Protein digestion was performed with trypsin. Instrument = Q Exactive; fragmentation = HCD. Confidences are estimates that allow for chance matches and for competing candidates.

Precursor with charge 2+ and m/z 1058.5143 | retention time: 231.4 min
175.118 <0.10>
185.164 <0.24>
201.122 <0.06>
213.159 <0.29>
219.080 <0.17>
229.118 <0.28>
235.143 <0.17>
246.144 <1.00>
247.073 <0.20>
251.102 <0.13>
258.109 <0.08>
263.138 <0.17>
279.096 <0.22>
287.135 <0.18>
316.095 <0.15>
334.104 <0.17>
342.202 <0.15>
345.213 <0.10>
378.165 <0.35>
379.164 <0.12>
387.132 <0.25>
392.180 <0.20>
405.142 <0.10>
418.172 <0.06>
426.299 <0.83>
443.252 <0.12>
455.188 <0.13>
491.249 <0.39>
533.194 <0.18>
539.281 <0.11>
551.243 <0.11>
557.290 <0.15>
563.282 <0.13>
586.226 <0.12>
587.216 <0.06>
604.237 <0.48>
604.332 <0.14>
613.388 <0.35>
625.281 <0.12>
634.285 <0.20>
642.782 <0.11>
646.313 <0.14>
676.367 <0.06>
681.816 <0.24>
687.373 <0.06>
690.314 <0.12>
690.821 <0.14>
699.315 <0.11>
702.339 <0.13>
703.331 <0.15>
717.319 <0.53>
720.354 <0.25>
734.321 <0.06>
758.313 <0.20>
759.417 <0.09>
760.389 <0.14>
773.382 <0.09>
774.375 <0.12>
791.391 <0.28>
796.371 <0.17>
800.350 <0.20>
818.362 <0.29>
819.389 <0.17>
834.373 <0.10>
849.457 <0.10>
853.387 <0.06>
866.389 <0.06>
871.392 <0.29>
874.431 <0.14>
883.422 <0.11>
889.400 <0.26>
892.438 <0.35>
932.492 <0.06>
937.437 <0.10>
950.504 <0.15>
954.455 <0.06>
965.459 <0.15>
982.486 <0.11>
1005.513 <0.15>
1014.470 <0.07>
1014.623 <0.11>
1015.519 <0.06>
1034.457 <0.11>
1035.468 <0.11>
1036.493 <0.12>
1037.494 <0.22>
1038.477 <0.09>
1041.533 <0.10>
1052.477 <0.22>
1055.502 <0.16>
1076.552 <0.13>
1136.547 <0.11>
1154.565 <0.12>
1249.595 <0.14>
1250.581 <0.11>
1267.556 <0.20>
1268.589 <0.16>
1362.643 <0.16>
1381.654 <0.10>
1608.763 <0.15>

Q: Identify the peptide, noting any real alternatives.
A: DMSAQALTAYNTLLDYVIN, confident

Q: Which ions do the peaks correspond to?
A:
y2 246.14
b7 717.32
b6 604.24
y4-NH3 491.25
int(DYV) 378.17
b8 818.36
b9-H2O 871.39
y2-NH3 229.12
b9 889.40
b4-H2O 387.13
b10 1052.48
b2 247.07
b12 1267.56
int(LDY) 392.18
b8-H2O 800.35
int(SAQ) 287.14
b5 533.19
b3 334.10
a2 219.08
b13-H2O 1362.64
b15 1608.76
b3-H2O 316.10
y8 950.50
int(LLD) 342.20
b6-H2O 586.23
b7-H2O 699.32
b10-H2O+i 1035.47
b10-H2O 1034.46
b4 405.14
y3 345.21
y7 849.46
y8-H2O 932.49
b6-NH3 587.22
int(MSAQ) 418.17

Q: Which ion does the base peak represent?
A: The annotation at m/z 246.144 is y2, which stands for the last 2 residues (IN), charge 1+.

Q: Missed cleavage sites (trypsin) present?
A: The peptide contains none.

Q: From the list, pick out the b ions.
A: b2, b3, b4, b5, b6, b7, b8, b9, b10, b12 and b15.

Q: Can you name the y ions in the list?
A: y2, y3, y7 and y8.